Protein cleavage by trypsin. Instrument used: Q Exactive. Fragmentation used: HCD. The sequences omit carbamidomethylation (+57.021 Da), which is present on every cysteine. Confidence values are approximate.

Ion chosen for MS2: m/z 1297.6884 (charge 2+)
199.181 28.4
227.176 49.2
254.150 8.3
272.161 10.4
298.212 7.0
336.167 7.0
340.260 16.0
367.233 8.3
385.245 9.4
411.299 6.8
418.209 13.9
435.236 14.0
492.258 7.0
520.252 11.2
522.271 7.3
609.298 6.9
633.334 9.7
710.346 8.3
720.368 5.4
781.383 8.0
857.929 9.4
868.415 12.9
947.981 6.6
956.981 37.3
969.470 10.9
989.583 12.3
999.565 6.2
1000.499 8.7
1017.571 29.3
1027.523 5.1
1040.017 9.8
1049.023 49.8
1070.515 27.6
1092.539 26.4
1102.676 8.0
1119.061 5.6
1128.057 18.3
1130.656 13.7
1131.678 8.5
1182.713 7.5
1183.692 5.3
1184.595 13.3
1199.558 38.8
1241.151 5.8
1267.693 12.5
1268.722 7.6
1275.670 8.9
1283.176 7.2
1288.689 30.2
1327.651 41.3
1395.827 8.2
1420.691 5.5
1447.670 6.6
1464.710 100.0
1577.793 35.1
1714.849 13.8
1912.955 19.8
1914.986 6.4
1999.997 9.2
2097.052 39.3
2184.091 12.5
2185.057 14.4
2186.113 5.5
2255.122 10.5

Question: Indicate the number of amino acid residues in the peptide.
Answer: Peptide length = 24 residues.

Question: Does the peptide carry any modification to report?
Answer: None to report.

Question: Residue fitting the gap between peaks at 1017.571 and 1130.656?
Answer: Here the gap is 113.085, a match for leucine or isoleucine (L/I) with its residue mass of 113.084.

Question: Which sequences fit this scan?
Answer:
1. ILIASPSPTHIHKETTSATSSPYR: very strong

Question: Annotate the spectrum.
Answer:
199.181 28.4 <a2>
227.176 49.2 <b2>
254.150 8.3 <int. IAS-H2O>
272.161 10.4 <int. IAS>
298.212 7.0 <int. LIA>
336.167 7.0 <int. PTH>
340.260 16.0 <b3>
367.233 8.3 <n/a>
385.245 9.4 <int. LIAS>
411.299 6.8 <b4>
418.209 13.9 <y3-NH3>
435.236 14.0 <y3>
492.258 7.0 <n/a>
520.252 11.2 <int. PSPTH>
522.271 7.3 <y4>
609.298 6.9 <y5>
633.334 9.7 <int. PSPTHI>
710.346 8.3 <y6>
720.368 5.4 <n/a>
781.383 8.0 <y7>
857.929 9.4 <y15++>
868.415 12.9 <y8>
947.981 6.6 <y17-H2O++>
956.981 37.3 <y17++>
969.470 10.9 <y9>
989.583 12.3 <a10>
999.565 6.2 <b10-H2O>
1000.499 8.7 <y18++>
1017.571 29.3 <b10>
1027.523 5.1 <n/a>
1040.017 9.8 <y19-H2O++>
1049.023 49.8 <y19++>
1070.515 27.6 <y10>
1092.539 26.4 <y20++>
1102.676 8.0 <n/a>
1119.061 5.6 <y21-H2O++>
1128.057 18.3 <y21++>
1130.656 13.7 <b11>
1131.678 8.5 <n/a>
1182.713 7.5 <n/a>
1183.692 5.3 <n/a>
1184.595 13.3 <y22++>
1199.558 38.8 <y11>
1241.151 5.8 <y23++>
1267.693 12.5 <n/a>
1268.722 7.6 <n/a>
1275.670 8.9 <n/a>
1283.176 7.2 <n/a>
1288.689 30.2 <parent-H2O++>
1327.651 41.3 <y12>
1395.827 8.2 <b13>
1420.691 5.5 <n/a>
1447.670 6.6 <y13-NH3>
1464.710 100.0 <y13>
1577.793 35.1 <y14>
1714.849 13.8 <y15>
1912.955 19.8 <y17>
1914.986 6.4 <n/a>
1999.997 9.2 <y18>
2097.052 39.3 <y19>
2184.091 12.5 <y20>
2185.057 14.4 <n/a>
2186.113 5.5 <n/a>
2255.122 10.5 <y21>

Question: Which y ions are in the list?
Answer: y3, y4, y5, y6, y7, y8, y9, y10, y11, y12, y13, y14, y15, y17, y18, y19, y20, y21, y22 and y23.

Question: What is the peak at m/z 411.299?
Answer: The ion b4 gives the peak at m/z 411.299; it corresponds to the first 4 residues (ILIA), charge 1+.

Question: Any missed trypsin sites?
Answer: Count: 1. Location: after K13.

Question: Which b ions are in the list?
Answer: b2, b3, b4, b10, b11 and b13.